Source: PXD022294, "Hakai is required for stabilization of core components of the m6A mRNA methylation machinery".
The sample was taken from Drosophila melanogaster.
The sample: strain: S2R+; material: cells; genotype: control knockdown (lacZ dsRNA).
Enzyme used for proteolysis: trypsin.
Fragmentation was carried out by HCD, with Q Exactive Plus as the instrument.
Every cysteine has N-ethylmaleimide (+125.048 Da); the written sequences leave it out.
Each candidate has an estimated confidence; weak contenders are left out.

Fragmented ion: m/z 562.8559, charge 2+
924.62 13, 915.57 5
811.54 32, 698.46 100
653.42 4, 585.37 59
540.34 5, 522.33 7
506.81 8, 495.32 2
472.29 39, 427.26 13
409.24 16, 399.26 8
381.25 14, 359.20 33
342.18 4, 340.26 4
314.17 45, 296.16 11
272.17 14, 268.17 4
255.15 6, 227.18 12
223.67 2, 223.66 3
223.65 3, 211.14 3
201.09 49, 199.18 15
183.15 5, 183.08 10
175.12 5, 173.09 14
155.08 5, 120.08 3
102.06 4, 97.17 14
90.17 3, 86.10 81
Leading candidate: EALILLLSPR 99%
PTMs: none
Molecular formula: C52H93N13O14
Calculated monoisotopic mass: 1123.6965 Da
Matched intensity: 89%
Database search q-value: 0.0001
Species: Drosophila melanogaster
Measured neutral mass: 1123.697 Da
Labelled peaks:
y1: 175.12
y2: 272.17
y3: 359.20
y4: 472.29
y5: 585.37
y6: 698.46
y7: 811.54
y8: 924.62
b2: 201.09
b3: 314.17
b4: 427.26
b5: 540.34
b6: 653.42
y2-NH3: 255.15
y3-NH3: 342.18
b2-H2O: 183.08
b3-H2O: 296.16
b4-H2O: 409.24
b5-H2O: 522.33
a1: 102.06
a2: 173.09
a4: 399.26
int(LI-CO): 199.18
int(LI): 227.18
int(LIL): 340.26
imm L/I: 86.10